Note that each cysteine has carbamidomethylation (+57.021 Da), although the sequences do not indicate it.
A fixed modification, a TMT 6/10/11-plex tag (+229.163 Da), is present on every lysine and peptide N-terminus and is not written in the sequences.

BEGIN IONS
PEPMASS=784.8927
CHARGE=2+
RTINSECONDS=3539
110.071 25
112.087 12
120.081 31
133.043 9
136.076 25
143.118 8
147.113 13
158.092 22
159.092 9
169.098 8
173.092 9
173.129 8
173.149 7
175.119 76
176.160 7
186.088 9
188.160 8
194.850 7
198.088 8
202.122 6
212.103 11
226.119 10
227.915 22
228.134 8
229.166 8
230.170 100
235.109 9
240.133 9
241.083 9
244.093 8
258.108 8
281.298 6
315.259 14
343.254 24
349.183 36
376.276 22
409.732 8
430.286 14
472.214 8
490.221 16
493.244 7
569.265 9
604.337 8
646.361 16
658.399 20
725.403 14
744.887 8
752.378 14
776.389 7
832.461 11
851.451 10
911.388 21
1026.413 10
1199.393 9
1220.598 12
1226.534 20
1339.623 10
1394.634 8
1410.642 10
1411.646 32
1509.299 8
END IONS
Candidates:
  LSLDSSCLDSSR: 0.99
Precursor mass error: -0.4 ppm | Explained intensity: 44% | From protein: Poly(A) polymerase gamma (PAPOLG, Q9BWT3) | Protein positions: 524-535 | Measured neutral mass: 1567.771 Da | Order taken from the database: C7-D9
Labelled peaks: 112.087 R-NH3 immonium, 133.043 C(cam) immonium, 158.092 y1-NH3, 175.119 y1, 230.170 whole tag, 315.259 a1, 343.254 b1, 349.183 y3, 430.286 b2, 658.399 b4, 832.461 b6, 911.388 y8, 1026.413 y9, 1220.598 b9, 1226.534 y11

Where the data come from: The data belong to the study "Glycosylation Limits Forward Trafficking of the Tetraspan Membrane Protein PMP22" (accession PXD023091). Source species: Homo sapiens. Sample conditions: strain: HEK293; material: cell lysate; treatment: anti-myc co-immunoprecipitation (PMP22 bait); extract: anti-myc immunoprecipitate; method: TMT 6-plex, MudPIT LC-MS/MS. The digest was prepared with trypsin. Which fragmentation method? HCD.